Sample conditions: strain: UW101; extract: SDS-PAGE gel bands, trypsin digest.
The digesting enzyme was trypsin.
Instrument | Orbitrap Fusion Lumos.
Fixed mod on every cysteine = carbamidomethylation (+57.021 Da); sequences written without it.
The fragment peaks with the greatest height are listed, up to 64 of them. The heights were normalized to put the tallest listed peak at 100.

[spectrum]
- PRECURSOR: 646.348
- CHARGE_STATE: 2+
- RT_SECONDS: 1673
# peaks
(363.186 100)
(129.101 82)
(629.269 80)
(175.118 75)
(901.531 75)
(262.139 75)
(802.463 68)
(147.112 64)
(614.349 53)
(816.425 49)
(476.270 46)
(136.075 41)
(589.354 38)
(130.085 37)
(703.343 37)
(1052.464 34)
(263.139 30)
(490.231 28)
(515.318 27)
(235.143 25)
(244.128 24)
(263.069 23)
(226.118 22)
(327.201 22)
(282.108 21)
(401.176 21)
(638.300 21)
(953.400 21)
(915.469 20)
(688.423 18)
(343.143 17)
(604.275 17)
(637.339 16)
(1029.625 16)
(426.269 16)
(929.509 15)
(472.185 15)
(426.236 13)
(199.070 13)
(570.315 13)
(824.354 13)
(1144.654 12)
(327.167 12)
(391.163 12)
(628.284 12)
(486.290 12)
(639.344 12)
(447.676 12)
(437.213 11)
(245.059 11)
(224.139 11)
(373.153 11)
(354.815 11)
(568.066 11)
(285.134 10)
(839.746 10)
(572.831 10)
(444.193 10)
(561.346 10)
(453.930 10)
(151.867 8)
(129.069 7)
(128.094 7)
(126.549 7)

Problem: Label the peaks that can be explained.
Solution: y1 +K = 147.112, y2 +D = 262.139, y3 +T = 363.186, y4 +I = 476.270, y5 +L = 589.354, y6 +V = 688.423, y7 +N = 802.463, y8 +V = 901.531, y9 +K = 1029.625, y9(2+) = 515.318, y10 +D = 1144.654, y10(2+) = 572.831, b2 +M(ox)D = 263.069, b3 +K = 391.163, b4 +V = 490.231, b5 +N = 604.275, b6 +V = 703.343, b7 +L = 816.425, b8 +I = 929.509, y1-H2O = 129.101, y1-NH3 = 130.085, y2-H2O = 244.128, b2-CH4SO = 199.070, b2-H2O = 245.059, b3-CH4SO = 327.167, b3-H2O = 373.153, b4-CH4SO = 426.236, b6-CH4SO = 639.344, precursor-CH4SO(2+) = 614.349, precursor-H2O(2+) = 637.339, int NVL = 327.201, int VNVL = 426.269

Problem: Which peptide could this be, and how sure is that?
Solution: M(ox)DKVNVLITDK
Confidence: 0.99

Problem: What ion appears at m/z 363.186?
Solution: m/z 363.186 is y3: the last 3 residues (TDK), charge 1+.

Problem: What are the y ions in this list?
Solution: y1, y2, y3, y4, y5, y6, y7, y8, y9 and y10.